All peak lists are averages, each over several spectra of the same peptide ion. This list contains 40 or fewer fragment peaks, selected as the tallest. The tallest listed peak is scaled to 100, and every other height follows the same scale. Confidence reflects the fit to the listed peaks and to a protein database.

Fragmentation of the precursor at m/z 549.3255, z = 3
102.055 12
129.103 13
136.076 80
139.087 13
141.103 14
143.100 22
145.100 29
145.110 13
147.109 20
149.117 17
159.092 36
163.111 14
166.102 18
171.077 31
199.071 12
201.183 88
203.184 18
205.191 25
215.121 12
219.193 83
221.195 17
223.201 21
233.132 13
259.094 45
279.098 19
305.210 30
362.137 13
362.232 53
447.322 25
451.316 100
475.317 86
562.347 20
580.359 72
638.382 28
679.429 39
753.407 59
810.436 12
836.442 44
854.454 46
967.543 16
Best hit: [iTRAQ8plex]-GIYDTLVEK[iTRAQ8plex]
Estimated probability: 0.99
Could also be: none found
Modifications: an iTRAQ 8-plex tag on the N-terminus and an iTRAQ 8-plex tag on K9
Molecular formula: C61[13C]14H124N16[15N]2O22
Protein's organism: Escherichia coli
Stretches of unproven order: none
Peak annotations: 102.055 immonium E | 136.076 immonium Y | 279.098 YD internal | 305.210 cleaved tag | 362.232 b1 | 447.322 a2 | 451.316 y1 | 475.317 b2 | 562.347 y2-H2O | 580.359 y2 | 638.382 b3 | 679.429 y3 | 753.407 b4 | 836.442 b5-H2O | 854.454 b5 | 967.543 b6

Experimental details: This sample is of Escherichia coli origin. Peptides were fragmented with HCD.